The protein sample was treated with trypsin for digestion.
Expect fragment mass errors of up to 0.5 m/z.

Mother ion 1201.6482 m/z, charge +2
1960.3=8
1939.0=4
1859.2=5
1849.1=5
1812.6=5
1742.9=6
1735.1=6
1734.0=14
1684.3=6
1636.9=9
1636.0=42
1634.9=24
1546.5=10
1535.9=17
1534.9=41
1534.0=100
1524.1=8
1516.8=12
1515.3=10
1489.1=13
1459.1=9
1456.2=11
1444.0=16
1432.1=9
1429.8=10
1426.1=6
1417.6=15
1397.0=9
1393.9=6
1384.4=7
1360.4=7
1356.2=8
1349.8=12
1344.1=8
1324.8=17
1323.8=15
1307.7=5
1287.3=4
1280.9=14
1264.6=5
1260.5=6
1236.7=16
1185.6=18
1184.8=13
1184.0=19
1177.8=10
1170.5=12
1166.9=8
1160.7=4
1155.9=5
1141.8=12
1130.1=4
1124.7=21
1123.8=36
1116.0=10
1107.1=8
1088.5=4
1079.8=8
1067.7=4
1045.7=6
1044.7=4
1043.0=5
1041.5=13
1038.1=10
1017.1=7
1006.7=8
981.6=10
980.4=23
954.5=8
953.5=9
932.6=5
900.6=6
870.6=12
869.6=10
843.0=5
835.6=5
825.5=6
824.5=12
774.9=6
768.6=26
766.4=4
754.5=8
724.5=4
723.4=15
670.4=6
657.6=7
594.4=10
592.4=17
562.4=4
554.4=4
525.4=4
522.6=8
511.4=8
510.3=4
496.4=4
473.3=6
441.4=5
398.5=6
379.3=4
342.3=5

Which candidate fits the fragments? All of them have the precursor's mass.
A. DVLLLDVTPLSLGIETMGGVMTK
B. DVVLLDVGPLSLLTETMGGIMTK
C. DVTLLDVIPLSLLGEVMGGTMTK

A. Counting the matched b and y ions gives 21 for A, 4 for B and 13 for C.

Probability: 99%
Fragment annotation: 379.3 [y_3], 441.4 [b_4], 554.4 [b_5], 562.4 [y_11(2+)], 592.4 [y_6], 723.4 [y_7], 724.5 [y_7+i], 768.6 [b_7], 824.5 [y_8], 825.5 [y_8+i], 869.6 [b_8], 953.5 [y_9], 1038.1 [y_20(2+)], 1079.8 [b_10], 1123.8 [y_11], 1124.7 [y_11+i], 1166.9 [b_11], 1236.7 [y_12], 1323.8 [y_13], 1516.8 [y_15-17], 1534.0 [y_15], 1534.9 [y_15+i], 1634.9 [y_16], 1734.0 [y_17], 1735.1 [y_17+i], 1849.1 [y_18]